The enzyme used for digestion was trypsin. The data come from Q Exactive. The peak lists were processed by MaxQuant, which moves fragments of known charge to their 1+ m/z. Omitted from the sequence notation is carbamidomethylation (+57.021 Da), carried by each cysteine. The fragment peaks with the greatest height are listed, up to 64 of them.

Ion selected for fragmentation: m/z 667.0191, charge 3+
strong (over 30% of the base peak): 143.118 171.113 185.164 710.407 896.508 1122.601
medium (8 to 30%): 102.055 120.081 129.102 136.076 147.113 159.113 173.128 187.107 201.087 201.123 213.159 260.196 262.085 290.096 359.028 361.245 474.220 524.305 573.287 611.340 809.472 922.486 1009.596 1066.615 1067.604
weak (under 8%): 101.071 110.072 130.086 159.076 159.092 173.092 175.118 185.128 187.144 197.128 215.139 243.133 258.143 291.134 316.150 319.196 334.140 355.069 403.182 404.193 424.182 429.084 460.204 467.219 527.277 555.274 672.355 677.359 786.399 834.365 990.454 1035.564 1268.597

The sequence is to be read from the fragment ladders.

Given a precursor m/z of 667.0191 and a charge of 3+, the neutral mass equals 1998.035 Da.

y-ion ladder, read starting at the C-terminus, from H2O plus a proton (19.018):
y1 147.113: +128.095 = K
y2 260.196: +113.083 = L/I
y3 361.245: +101.049 = T
y4 524.305: +163.060 = Y
y5 611.340: +87.035 = S
y6 710.407: +99.067 = V
y7 809.472: +99.065 = V
y8 896.508: +87.036 = S
y9 1009.596: +113.088 = L/I
y10 1066.615: +57.019 = G
Delta mass, final y ion to intact peptide (MH+): 932.43 = an unresolved gap

b series (read from the N-terminus; start 1.007, a proton):
b2 171.113: +170.106 = a mass that would fit A + V, or G + L/I
b3 258.143: +87.030 = S
b5 460.204: +202.061 = a mass that would fit A + M, or D + S
b6 573.287: +113.083 = L/I
b7 672.355: +99.068 = V
b8 786.399: +114.044 = N
b10 990.454: +204.055 = a mass that would fit G + M(+15.99)

The complement of y 1066.615 lies 147.04 from b 786.399: M(+15.99)

Reading, N- to C-terminus: {170.106}S{202.061}LVNM[Oxidation]GLSVVSYTLK (unresolved stretches are given as masses). L stands for leucine or isoleucine, which have the same mass.

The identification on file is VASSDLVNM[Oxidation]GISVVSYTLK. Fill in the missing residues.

170.106: VA, 170.106 by calculation
202.061: SD, 202.059 by calculation
The peptide's calculated mass is 1998.034 Da.

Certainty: confident
Peak identities:
896.51 y8
143.12 a2
185.16 internal LV-CO
171.11 b2
710.41 y6
611.34 y5
213.16 internal LV
187.11 internal SV
136.08 imm(Y)
147.11 y1
262.09 internal NM[Oxidation]
361.25 y3
573.29 b6
129.10 y1-H2O
159.11 internal SV-CO
173.13 internal IS-CO
1066.62 y10
201.12 internal IS
290.10 internal SSD
809.47 y7
1009.60 y9
260.20 y2
524.31 y4
990.45 b10
215.14 internal TL
258.14 b3
187.14 internal TL-CO
130.09 y1-NH3
316.15 internal SDL
672.36 b7
555.27 b6-H2O
460.20 b5
159.08 internal AS
403.18 internal SSDL
786.40 b8
197.13 internal TL-H2O